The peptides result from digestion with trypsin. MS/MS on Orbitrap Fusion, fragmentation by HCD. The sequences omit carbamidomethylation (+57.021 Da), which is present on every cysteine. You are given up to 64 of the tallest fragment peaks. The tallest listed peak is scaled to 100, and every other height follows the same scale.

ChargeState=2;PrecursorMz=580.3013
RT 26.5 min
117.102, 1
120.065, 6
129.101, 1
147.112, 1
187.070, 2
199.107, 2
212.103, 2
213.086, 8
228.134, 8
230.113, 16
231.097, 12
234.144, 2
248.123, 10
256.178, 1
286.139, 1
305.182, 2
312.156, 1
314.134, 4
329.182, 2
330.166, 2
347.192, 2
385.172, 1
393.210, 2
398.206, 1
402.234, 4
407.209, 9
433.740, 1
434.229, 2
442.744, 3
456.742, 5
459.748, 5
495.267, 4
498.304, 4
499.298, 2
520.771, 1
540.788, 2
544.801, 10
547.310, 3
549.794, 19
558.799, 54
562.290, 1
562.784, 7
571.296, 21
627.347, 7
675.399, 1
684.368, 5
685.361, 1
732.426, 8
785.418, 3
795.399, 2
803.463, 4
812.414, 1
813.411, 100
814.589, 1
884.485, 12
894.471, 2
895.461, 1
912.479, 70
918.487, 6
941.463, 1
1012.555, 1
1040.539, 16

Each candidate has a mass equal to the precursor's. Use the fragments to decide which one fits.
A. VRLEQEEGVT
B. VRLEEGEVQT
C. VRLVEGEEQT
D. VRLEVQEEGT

Choice B (VRLEEGEVQT). Matching the b and y ions to the spectrum gives 6 for A, 13 for B, 7 for C and 5 for D.

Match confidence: 0.99
Identified fragments: y1 (120.07), internal EG (187.07), internal VQ (228.13), y2-H2O (230.11), y2-NH3 (231.10), y2 (248.12), b2 (256.18), internal GEV (286.14), y3-H2O (329.18), y3-NH3 (330.17), y3 (347.19), b7-H2O²⁺ (398.21), b7²⁺ (407.21), b8²⁺ (456.74), b4 (498.30), b9²⁺ (520.77), parent-H2O²⁺ (571.30), b5 (627.35), b6 (684.37), a7 (785.42), b7-H2O (795.40), b7 (813.41), a8 (884.49), b8-H2O (894.47), b8 (912.48), b9 (1040.54)